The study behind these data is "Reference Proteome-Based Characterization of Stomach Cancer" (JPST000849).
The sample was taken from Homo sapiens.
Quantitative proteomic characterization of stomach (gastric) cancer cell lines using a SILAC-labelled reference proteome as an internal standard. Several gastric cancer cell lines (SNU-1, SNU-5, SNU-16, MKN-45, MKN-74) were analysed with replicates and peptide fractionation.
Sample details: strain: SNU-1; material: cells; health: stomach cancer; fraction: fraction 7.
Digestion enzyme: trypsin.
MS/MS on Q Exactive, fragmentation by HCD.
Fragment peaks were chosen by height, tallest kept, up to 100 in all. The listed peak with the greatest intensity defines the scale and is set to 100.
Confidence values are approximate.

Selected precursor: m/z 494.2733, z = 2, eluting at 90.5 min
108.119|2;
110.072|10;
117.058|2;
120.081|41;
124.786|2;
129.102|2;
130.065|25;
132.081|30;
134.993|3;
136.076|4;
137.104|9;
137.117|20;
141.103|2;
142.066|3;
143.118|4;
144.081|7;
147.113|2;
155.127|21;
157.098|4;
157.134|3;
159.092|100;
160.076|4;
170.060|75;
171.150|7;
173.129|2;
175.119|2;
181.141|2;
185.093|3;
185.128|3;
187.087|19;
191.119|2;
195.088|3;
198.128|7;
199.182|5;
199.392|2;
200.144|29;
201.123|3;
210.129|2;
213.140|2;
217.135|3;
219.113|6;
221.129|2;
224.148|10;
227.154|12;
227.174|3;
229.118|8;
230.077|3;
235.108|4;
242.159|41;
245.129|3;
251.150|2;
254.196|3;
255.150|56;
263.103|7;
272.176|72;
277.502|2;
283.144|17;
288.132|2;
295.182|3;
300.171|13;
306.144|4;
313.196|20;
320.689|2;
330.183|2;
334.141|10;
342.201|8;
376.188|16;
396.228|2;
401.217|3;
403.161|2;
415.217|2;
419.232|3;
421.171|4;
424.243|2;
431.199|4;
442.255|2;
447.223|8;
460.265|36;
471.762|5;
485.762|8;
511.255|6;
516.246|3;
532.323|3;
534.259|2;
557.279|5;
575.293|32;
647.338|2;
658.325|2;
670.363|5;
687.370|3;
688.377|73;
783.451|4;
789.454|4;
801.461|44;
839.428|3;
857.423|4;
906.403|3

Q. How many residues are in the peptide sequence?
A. The peptide has 8 residues.

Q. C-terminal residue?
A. Lysine, written K.

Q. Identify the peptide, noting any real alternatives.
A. WLLDFASK[Label:13C(6)15N(2)] (0.99)

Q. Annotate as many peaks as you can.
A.
ion	m/z
Imm-F	120.081
y1-H2O	137.117
y1	155.127
Imm-W	159.092
internal FA-CO	191.119
internal LL-CO	199.182
internal LD-CO	201.123
internal FA	219.113
y2-H2O	224.148
internal LL	227.174
internal LD	229.118
internal DF-CO	235.108
y2	242.159
internal DF	263.103
a2	272.176
internal FAS-H2O	288.132
y3-H2O	295.182
b2	300.171
internal FAS	306.144
y3	313.196
internal DFA	334.141
internal LLD	342.201
internal LDF	376.188
internal DFAS	421.171
y4-H2O	442.255
internal LDFA	447.223
y4	460.265
parent-NH3++	485.762
y5-H2O	557.279
y5	575.293
y6-H2O	670.363
y6	688.377
y7-H2O	783.451
y7	801.461

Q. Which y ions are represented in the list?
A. y1, y2, y3, y4, y5, y6 and y7.

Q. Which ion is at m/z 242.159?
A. The annotation at m/z 242.159 is y2, which stands for the last 2 residues (SK), charge 1+.